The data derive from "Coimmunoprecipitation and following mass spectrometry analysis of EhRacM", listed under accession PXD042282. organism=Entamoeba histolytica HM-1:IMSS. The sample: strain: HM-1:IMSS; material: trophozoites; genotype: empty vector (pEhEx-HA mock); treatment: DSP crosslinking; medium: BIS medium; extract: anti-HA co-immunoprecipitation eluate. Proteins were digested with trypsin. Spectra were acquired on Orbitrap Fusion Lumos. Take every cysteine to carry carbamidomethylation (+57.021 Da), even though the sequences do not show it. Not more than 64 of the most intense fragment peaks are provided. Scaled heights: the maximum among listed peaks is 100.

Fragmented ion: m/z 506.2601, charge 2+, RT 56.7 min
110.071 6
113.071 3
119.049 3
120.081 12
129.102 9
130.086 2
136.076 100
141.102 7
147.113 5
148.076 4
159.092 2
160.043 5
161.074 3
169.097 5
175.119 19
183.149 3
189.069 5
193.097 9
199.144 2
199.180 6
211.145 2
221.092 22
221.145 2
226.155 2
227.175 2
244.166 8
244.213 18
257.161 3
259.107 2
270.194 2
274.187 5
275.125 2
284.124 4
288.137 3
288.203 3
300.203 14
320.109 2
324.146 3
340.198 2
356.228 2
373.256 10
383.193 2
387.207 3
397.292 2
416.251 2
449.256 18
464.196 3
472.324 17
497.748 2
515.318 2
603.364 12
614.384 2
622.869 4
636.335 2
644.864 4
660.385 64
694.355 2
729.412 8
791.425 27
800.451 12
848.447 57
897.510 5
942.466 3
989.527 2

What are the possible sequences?
YGMGMVVVR, confident, 99%

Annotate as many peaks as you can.
136.076: imm Y; 161.074: int GM-CO; 175.119: y1; 189.069: int GM; 193.097: a2; 199.144: int VV; 221.092: b2; 257.161: y2-NH3; 274.187: y2; 288.137: int GMV; 320.109: int MGM; 356.228: y3-NH3; 373.256: y3; 387.207: int GMVV; 472.324: y4; 497.748: prec-NH3 2+; 603.364: y5; 660.385: y6; 791.425: y7; 848.447: y8